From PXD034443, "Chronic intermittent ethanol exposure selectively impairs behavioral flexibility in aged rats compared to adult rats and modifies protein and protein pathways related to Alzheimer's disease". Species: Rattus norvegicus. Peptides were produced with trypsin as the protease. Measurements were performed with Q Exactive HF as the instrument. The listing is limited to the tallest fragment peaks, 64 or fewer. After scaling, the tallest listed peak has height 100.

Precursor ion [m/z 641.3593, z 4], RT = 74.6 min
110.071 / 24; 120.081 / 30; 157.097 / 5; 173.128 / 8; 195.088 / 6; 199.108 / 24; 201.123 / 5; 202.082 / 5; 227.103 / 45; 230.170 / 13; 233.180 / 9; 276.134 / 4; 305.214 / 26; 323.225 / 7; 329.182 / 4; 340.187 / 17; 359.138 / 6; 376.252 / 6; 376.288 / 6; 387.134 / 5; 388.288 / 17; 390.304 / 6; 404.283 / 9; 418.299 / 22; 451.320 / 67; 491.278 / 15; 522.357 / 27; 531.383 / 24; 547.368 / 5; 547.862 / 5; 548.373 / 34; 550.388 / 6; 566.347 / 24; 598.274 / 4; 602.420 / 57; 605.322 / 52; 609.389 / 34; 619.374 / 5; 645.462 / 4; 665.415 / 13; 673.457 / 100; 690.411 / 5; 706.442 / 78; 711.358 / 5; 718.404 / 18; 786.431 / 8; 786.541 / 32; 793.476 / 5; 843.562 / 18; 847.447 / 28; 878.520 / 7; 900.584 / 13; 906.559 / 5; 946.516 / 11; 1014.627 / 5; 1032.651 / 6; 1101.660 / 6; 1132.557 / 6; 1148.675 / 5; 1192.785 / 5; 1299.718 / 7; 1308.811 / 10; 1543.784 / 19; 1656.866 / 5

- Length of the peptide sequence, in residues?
  18 amino acid residues.

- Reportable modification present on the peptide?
  Reportable modification: yes; a TMTpro tag on the N-terminus and a TMTpro tag on K18.

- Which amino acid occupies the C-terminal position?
  That is lysine (K).

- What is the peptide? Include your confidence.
  [+304.2071]-ADNIEVFAQGHGIIQVDK[+304.2071] (very strong)

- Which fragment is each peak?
  - 451.320: y1
- 605.322: b3
- 120.081: immonium F
- 847.447: b5
- 305.214: intact tag
- 566.347: y2
- 110.071: immonium H
- 1543.784: b12
- 718.404: b4
- 491.278: b2
- 665.415: y3
- 946.516: b6
- 376.252: b1
- 1656.866: b13
- 793.476: y4
- 906.559: y5
- 690.411: a4

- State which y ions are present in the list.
  y1, y2, y3, y4 and y5.

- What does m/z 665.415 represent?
  mz=665.415; ion=y3; description=the last 3 residues (VDK), charge 1+